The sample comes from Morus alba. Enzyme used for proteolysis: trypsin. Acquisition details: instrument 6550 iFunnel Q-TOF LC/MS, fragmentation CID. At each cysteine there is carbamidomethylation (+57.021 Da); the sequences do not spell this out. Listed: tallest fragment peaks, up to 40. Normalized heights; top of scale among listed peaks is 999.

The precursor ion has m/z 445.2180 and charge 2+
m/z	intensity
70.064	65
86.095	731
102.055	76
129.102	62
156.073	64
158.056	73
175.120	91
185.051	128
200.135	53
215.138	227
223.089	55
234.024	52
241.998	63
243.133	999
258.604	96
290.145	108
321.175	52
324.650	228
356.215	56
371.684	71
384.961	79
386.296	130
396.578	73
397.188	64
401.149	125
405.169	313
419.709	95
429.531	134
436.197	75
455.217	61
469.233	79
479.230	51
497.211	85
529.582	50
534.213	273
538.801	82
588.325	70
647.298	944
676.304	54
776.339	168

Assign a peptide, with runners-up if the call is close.
IEIEDDR - 99%

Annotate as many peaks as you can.
175.120 y1 +R | 290.145 y2 +D | 405.169 y3 +D | 534.213 y4 +E | 647.298 y5 +I | 776.339 y6 +E | 243.133 b2 +IE | 356.215 b3 +I | 258.604 y4-H2O²⁺ | 215.138 a2 | 86.095 immonium L/I | 102.055 immonium E

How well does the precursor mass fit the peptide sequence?
Using the theoretical m/z of 445.2167, one obtains an error of +2.9 ppm.

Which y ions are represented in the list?
y1, y2, y3, y4, y5 and y6.

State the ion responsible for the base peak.
m/z: 243.133 | Ion: b2 | Description: the first 2 residues (IE), charge 1+

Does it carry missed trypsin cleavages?
None present.